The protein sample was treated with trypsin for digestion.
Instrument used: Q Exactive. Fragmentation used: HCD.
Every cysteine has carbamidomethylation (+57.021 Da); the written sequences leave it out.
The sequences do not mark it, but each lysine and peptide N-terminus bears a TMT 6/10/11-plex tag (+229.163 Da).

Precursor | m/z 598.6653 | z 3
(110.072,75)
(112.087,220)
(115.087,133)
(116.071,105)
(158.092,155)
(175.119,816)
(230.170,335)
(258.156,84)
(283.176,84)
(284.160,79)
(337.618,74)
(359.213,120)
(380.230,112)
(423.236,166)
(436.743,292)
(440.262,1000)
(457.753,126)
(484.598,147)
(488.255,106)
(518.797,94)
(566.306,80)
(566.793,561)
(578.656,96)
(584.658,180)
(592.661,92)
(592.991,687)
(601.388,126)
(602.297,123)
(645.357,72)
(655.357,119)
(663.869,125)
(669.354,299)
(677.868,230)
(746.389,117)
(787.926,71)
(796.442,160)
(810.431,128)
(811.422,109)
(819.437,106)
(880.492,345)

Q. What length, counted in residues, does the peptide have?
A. 13 residues.

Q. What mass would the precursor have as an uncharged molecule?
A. 1792.974 Da, from (m/z − 1.00728) × 3.

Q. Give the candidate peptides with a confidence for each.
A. EENRRPLTEPPAR, probability 99%

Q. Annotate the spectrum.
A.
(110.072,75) [none]
(112.087,220) [immonium R-NH3]
(115.087,133) [none]
(116.071,105) [none]
(158.092,155) [y1-NH3]
(175.119,816) [y1]
(230.170,335) [whole tag]
(258.156,84) [none]
(283.176,84) [none]
(284.160,79) [none]
(337.618,74) [none]
(359.213,120) [b1]
(380.230,112) [none]
(423.236,166) [y4-NH3]
(436.743,292) [none]
(440.262,1000) [y4]
(457.753,126) [b5++]
(484.598,147) [none]
(488.255,106) [b2]
(518.797,94) [y9++]
(566.306,80) [none]
(566.793,561) [none]
(578.656,96) [none]
(584.658,180) [none]
(592.661,92) [prec-H2O+++]
(592.991,687) [prec-NH3+++]
(601.388,126) [none]
(602.297,123) [b3]
(645.357,72) [y11-NH3++]
(655.357,119) [none]
(663.869,125) [none]
(669.354,299) [b9-NH3++]
(677.868,230) [b9++]
(746.389,117) [none]
(787.926,71) [none]
(796.442,160) [none]
(810.431,128) [b12++]
(811.422,109) [none]
(819.437,106) [none]
(880.492,345) [y8]